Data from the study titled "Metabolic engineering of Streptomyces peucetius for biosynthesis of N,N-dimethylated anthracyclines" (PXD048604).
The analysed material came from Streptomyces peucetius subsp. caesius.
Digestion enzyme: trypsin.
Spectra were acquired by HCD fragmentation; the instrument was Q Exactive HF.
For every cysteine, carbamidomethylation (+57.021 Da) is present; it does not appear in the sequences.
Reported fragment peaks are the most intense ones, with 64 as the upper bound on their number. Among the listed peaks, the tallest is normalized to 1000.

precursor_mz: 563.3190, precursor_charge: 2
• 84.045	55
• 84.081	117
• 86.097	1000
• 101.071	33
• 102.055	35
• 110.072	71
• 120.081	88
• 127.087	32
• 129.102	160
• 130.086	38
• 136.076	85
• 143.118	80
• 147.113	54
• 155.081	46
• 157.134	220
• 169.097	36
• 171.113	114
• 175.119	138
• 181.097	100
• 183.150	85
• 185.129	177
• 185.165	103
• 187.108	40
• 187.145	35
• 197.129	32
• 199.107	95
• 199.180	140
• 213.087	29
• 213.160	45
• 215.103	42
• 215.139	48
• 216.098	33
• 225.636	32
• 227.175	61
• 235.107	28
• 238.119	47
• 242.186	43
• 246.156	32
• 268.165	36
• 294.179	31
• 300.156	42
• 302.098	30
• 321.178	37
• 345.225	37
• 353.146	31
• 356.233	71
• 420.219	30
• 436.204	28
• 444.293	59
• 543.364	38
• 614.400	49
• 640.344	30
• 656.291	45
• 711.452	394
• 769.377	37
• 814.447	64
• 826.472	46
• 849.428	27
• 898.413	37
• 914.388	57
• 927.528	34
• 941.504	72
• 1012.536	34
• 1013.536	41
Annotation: 86.097 imm. L/I | 143.118 internal AV-CO | 157.134 a2 | 169.097 internal PA | 171.113 internal AV | 175.119 y1 | 185.129 b2 | 213.087 internal DP | 268.165 internal PAV | 300.156 b3 | 302.098 internal ADD | 345.225 y3 | 356.233 y7++ | 444.293 y4 | 543.364 y5 | 614.400 y6 | 711.452 y7 | 826.472 y8 | 941.504 y9 | 1012.536 y10 | 1013.536 y10 13C
ID: IADDPAVVGLR (very high)
Mass error: +4.0 ppm | Intensity explained: 54% | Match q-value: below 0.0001 | Measured neutral mass: 1124.623 Da | Order not fixed by the main ion series: G9-L10